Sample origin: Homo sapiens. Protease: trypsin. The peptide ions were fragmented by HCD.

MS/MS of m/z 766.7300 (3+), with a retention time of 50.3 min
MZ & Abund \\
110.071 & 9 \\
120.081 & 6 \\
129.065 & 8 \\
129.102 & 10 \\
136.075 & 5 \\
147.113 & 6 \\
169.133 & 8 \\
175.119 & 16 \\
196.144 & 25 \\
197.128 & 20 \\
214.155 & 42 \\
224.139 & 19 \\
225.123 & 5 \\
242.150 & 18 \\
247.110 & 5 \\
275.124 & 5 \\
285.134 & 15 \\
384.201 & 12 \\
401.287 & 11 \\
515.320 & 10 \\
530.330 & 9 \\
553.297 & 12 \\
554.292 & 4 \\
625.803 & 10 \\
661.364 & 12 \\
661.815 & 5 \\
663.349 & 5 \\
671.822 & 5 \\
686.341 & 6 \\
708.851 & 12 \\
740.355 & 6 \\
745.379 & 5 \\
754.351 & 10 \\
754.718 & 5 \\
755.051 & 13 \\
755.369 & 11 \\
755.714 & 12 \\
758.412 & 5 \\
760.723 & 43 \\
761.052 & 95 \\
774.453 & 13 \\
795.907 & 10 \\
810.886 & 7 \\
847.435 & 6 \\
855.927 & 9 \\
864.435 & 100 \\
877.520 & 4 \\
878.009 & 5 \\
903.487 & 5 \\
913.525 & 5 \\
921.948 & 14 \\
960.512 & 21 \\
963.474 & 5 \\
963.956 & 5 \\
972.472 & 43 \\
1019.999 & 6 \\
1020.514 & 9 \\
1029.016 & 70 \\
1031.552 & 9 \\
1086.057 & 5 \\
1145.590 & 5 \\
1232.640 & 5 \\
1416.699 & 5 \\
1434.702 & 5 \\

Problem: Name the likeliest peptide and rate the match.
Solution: QIITDHRW[+15.9949]SNAGELMELIR
Posterior probability: 99%

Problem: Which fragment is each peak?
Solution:
175.119 y(1)
401.287 y(3)
530.330 y(4)
661.364 y(5)
774.453 y(6)
903.487 y(7)
960.512 y(8)
1031.552 y(9)
1145.590 y(10)
1232.640 y(11)
1434.702 y(12)
795.907 y(13)(2+)
864.435 y(14)(2+)
921.948 y(15)(2+)
972.472 y(16)(2+)
1029.016 y(17)(2+)
686.341 y(17)(3+)
242.150 b(2)
1416.699 y(12)-18
708.851 y(12)-18(2+)
855.927 y(14)-17(2+)
963.474 y(16)-18(2+)
963.956 y(16)-17(2+)
1019.999 y(17)-18(2+)
224.139 b(2)-18
225.123 b(2)-17
553.297 b(5)-18
847.435 b(7)-17
625.803 b(10)-17(2+)
754.351 b(13)-17(2+)
810.886 b(14)-17(2+)
214.155 a(2)
760.723 p-18(3+)
761.052 p-17(3+)
129.065 internal AG
110.071 imm. H